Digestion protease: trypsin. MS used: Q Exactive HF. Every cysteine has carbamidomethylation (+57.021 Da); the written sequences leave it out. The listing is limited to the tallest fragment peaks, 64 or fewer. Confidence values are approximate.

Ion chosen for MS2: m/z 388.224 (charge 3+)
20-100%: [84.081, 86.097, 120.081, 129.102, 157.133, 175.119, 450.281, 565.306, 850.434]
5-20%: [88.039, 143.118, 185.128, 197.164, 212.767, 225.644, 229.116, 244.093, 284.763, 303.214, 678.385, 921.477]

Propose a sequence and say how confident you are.
1. KLAGDLDFKR (0.99)

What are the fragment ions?
84.081 is K-NH3 immonium, 86.097 is L/I immonium, 88.039 is D immonium, 120.081 is F immonium, 157.133 is int. LA-CO, 175.119 is y1+, 185.128 is int. LA, 225.644 is y3++, 229.116 is int. DL, 244.093 is int. AGD, 303.214 is y2+, 450.281 is y3+, 565.306 is y4+, 678.385 is y5+, 850.434 is y7+, 921.477 is y8+

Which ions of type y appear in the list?
y1, y2, y3, y4, y5, y7 and y8.

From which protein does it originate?
Threonine synthase (thrC, A0A4Y4B651, Microbacterium maritypicum), residues 201 to 210 (not unique: other genes encoding it, 1).